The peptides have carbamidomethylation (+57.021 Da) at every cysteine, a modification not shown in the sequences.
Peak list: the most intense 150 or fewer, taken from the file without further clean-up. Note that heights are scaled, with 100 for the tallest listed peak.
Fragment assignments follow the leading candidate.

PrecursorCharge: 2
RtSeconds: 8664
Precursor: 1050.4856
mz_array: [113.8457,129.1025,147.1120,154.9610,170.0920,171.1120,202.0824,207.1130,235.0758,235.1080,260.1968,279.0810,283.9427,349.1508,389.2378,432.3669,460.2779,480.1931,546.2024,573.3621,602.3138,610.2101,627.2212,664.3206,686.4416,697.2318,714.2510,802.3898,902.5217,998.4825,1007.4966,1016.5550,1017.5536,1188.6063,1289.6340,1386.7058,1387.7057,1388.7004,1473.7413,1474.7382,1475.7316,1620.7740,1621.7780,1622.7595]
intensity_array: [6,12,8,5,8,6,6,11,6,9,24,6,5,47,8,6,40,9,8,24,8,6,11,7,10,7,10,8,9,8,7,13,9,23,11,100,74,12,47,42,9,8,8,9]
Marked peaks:
147.1120,y1
260.1968,y2
389.2378,y3
460.2779,y4
573.3621,y5
686.4416,y6
902.5217,y8
1016.5550,y9
1188.6063,y11
1289.6340,y12
1386.7058,y13
1473.7413,y14
1620.7740,y15
235.1080,b2
349.1508,b3
480.1931,b4
627.2212,b5
714.2510,b6
129.1025,y1-H2O
802.3898,y15-NH3 2+
610.2101,b5-NH3
697.2318,b6-NH3
207.1130,a2
202.0824,int(NS)
235.0758,int(M(ox)S)
279.0810,int(MM(ox))
1017.5536,y9 isotope
1387.7057,y13 isotope
1388.7004,y13 2nd isotope
1474.7382,y14 isotope
1475.7316,y14 2nd isotope
1621.7780,y15 isotope
Possible sequences:
1. SFNMM(ox)SPTGDNSELLAEIK | 98%
PTMs: oxidation on M5
Precursor mass error: +0.7 ppm
Matched intensity: 88%
Bonds covered: 15 of 18
Taxon: Homo sapiens
Measured neutral mass: 2098.957 Da
Residues whose order the peaks leave open: S1-F2, G9-D10, S12-E13

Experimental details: Taxonomy: Homo sapiens. The sample: method: Q Exactive, LC-MS/MS. The peptides result from digestion with trypsin. Method used for fragmentation: HCD.